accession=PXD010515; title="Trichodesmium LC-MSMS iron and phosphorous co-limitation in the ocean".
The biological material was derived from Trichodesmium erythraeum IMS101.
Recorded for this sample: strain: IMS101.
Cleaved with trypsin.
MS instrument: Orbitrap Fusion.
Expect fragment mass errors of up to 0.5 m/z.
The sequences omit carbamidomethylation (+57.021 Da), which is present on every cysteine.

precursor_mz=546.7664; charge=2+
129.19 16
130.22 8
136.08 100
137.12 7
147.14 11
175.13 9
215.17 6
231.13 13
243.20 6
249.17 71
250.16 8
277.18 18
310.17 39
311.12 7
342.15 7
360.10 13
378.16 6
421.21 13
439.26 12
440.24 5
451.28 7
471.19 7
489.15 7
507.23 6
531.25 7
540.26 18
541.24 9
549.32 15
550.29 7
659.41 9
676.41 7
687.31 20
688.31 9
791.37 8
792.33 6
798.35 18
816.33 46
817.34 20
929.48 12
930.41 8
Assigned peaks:
147.14: y1 +K
310.17: y2 +Y
439.26: y3 +E
540.26: y4 +T
687.31: y5 +F
816.33: y6 +E
929.48: y7 +L
277.18: b2 +YL
129.19: y1-H2O
421.21: y3-H2O
798.35: y6-H2O
249.17: a2
378.16: a3
541.24: y4 isotope
688.31: y5 isotope
817.34: y6 isotope
930.41: y7 isotope
Best candidate: YLEFTEYK (0.99)
Modifications: none
Chemical formula: C53H73N9O16
Calculated monoisotopic mass: 1091.5175 Da
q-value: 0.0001
From protein: Uncharacterized protein (Tery_3143, Q10ZQ1)
Order taken from the database: none